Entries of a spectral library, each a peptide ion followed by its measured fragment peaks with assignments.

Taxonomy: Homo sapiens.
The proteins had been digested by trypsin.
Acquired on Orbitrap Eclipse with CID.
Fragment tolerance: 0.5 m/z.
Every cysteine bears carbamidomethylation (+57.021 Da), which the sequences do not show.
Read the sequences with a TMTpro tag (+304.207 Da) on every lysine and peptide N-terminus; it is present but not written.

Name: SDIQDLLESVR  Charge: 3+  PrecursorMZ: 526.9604
[
[361.24, 14.6] <y3>
[374.78, 7.1]
[416.27, 7.9] <y7^2+>
[424.94, 7.0]
[425.83, 7.1]
[432.23, 19.2] <b5^2+>
[451.30, 11.0]
[462.17, 5.4]
[470.34, 7.7]
[475.52, 11.7]
[476.42, 9.9]
[477.31, 10.0]
[480.13, 11.2]
[481.14, 6.4]
[483.20, 10.7]
[488.83, 100.0] <b6^2+>
[490.23, 63.5] <y4>
[491.31, 14.1] <y4 isotope>
[496.09, 5.1]
[499.02, 8.1]
[504.57, 8.2]
[507.23, 7.2] <b2>
[509.09, 47.4]
[510.23, 10.3]
[512.61, 8.6]
[513.45, 5.1]
[517.97, 54.7]
[545.35, 41.6] <b7^2+>
[565.33, 6.4]
[602.35, 6.4] <b3-H2O>
[603.35, 40.1] <y5>
[604.31, 6.9] <y5 isotope>
[609.94, 20.6] <b8^2+>
[620.38, 15.3] <b3>
[653.46, 15.9] <b9^2+>
[693.80, 10.6]
[716.48, 5.4] <y6>
[831.48, 12.8] <y7>
[863.46, 15.9] <b5>
[864.47, 6.4] <b5 isotope>
]
Assignment confidence: 99%

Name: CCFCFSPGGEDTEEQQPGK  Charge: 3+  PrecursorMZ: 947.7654
[
[451.29, 4.3] <y1>
[508.35, 4.7] <y2>
[604.47, 5.7]
[605.40, 100.0] <y3>
[606.40, 20.1] <y3 isotope>
[609.39, 3.7]
[668.39, 5.0] <y9^2+>
[716.42, 4.1] <y4-NH3>
[733.45, 8.1] <y4>
[766.48, 3.9]
[767.45, 4.2]
[772.33, 5.1] <b3>
[838.53, 26.9] <y13^2+>
[839.41, 4.3]
[861.61, 4.1] <y5>
[862.51, 6.4]
[882.04, 9.4] <y14^2+>
[990.62, 5.8] <y6>
[991.53, 3.9] <y6 isotope>
[1046.02, 3.5] <b15-H2O^2+>
[1054.74, 5.1]
[1055.45, 5.3]
[1071.40, 17.1]
[1072.35, 8.4]
[1079.41, 17.0] <b5>
[1080.40, 8.7] <b5 isotope>
[1110.13, 12.0] <b16-H2O^2+>
[1111.00, 4.9]
[1119.12, 99.4] <b16^2+>
[1119.85, 25.9]
[1120.53, 5.6]
[1158.42, 9.6] <b17-H2O^2+>
[1159.50, 4.8]
[1166.44, 37.9] <b6>
[1167.48, 19.7]
[1168.47, 7.0]
[1506.53, 3.7] <b10>
[1851.64, 4.7] <b13>
[1852.62, 3.5] <b13 isotope>
[1980.67, 4.6] <b14>
]
Assignment confidence: 99%